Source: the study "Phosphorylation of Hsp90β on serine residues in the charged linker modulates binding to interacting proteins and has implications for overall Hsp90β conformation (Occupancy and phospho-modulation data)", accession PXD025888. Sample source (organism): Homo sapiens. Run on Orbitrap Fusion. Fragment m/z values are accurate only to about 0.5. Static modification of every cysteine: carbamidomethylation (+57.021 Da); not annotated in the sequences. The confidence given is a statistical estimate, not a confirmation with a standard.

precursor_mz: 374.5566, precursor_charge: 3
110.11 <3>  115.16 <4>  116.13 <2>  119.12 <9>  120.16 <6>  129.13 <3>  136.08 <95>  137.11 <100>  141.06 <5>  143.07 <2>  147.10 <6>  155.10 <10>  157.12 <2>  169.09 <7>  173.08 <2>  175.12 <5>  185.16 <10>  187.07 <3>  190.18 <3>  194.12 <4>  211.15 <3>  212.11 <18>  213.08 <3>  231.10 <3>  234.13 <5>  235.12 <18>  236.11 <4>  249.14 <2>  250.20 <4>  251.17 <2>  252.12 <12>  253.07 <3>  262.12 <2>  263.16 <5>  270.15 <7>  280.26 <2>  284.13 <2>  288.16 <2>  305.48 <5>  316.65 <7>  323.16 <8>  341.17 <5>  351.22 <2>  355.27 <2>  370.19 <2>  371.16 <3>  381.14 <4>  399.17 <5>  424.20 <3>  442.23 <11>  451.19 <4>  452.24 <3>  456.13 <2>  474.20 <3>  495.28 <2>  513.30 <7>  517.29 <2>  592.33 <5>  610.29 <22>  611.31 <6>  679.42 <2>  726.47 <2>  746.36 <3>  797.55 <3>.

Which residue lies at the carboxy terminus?
Lysine, K.

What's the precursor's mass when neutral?
The expression (m/z − 1.00728) × 3 evaluates to 1120.648 Da.

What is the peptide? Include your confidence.
YVLK[+8.0142]PATEGK[+8.0142], probability 0.99

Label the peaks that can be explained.
155.10 (y1), 212.11 (y2), 341.17 (y3), 442.23 (y4), 513.30 (y5), 610.29 (y6), 746.36 (y7), 263.16 (b2), 137.11 (y1-H2O), 194.12 (y2-H2O), 323.16 (y3-H2O), 424.20 (y4-H2O), 235.12 (a2), 136.08 (imm. Y), 611.31 (y6 iso1)